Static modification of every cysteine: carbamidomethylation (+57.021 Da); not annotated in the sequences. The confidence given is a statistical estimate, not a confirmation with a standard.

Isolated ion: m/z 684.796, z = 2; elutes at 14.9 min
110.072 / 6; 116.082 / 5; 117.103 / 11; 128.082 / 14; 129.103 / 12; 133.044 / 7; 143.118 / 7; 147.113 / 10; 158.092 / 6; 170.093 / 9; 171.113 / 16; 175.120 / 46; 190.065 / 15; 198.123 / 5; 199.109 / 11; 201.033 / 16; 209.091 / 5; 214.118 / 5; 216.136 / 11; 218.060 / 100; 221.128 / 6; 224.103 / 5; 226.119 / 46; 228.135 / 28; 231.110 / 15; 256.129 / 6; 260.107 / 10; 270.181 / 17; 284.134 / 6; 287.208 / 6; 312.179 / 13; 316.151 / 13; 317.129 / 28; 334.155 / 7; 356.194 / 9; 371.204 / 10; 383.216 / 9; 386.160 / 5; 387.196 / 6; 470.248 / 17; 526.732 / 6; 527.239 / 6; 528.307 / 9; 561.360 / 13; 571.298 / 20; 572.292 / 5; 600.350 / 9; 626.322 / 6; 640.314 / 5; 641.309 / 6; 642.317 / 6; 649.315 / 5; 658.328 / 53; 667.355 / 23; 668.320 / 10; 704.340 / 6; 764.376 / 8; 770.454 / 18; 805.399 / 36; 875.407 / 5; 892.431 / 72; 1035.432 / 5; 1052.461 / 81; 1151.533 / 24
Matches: {"GCVCSFSTSAHR": 0.99}
Bond coverage: 10 of 11
Measured neutral mass: 1367.577 Da
Residues the ladder does not order: G1-C2
Peaks accounted for: 175.120 y1 +R | 312.179 y2 +H | 383.216 y3 +A | 470.248 y4 +S | 571.298 y5 +T | 658.328 y6 +S | 805.399 y7 +F | 892.431 y8 +S | 1052.461 y9 +C | 526.732 y9++ | 1151.533 y10 +V | 218.060 b2 +GC | 317.129 b3 +V | 158.092 y1-NH3 | 640.314 y6-H2O | 875.407 y8-NH3 | 1035.432 y9-NH3 | 190.065 a2 | 260.107 int. CV | 110.072 immonium H | 133.044 immonium C(cam)

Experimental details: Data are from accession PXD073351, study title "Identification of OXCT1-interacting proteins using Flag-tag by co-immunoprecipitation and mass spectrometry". This one is from Homo sapiens. Conditions of this sample: strain: Huh7; material: cells; extract: Flag immunoprecipitate, in-gel trypsin digest. Peptides were generated by digestion with trypsin. Which instrument and fragmentation? Q Exactive HF-X and HCD.